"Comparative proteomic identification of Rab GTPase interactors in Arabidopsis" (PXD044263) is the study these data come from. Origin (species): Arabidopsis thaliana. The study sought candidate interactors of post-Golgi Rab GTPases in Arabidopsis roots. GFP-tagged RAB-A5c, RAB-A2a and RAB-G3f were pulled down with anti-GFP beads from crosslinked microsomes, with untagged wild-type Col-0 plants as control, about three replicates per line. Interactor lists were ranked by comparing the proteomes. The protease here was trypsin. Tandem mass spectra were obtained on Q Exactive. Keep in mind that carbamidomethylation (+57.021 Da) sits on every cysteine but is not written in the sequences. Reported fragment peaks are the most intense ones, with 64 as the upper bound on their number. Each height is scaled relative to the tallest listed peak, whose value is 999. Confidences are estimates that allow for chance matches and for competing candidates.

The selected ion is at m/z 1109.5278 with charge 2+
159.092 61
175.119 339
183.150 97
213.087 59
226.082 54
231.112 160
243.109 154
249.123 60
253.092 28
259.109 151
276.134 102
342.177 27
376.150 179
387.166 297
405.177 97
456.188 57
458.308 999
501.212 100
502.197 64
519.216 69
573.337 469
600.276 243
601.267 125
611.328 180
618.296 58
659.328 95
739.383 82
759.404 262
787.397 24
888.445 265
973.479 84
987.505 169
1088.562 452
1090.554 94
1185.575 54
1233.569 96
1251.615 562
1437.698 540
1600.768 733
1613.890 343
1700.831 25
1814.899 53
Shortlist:
  EFQNVYWYTVEADDGIIR	99%
Elemental formula: C102H144N24O32
Monoisotopic mass: 2217.0378 Da
Precursor error: +1.4 ppm
Bond coverage: 12 of 17
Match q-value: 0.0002
Measured neutral mass: 2217.041 Da
Order not shown by the fragments: E1-Q3, A12-D13, G15-I17
Peak assignments:
159.092 61 imm(W)
175.119 339 y1
183.150 97 unknown
213.087 59 unknown
226.082 54 unknown
231.112 160 unknown
243.109 154 int QN
249.123 60 a2
253.092 28 unknown
259.109 151 b2-H2O
276.134 102 int FQ
342.177 27 int QNV
376.150 179 unknown
387.166 297 b3-H2O
405.177 97 b3
456.188 57 unknown
458.308 999 y4
501.212 100 b4-H2O
502.197 64 b4-NH3
519.216 69 b4
573.337 469 y5
600.276 243 b5-H2O
601.267 125 b5-NH3
611.328 180 unknown
618.296 58 b5
659.328 95 unknown
739.383 82 unknown
759.404 262 y7
787.397 24 unknown
888.445 265 y8
973.479 84 unknown
987.505 169 y9
1088.562 452 y10
1090.554 94 unknown
1185.575 54 unknown
1233.569 96 unknown
1251.615 562 y11
1437.698 540 y12
1600.768 733 y13
1613.890 343 unknown
1700.831 25 unknown
1814.899 53 unknown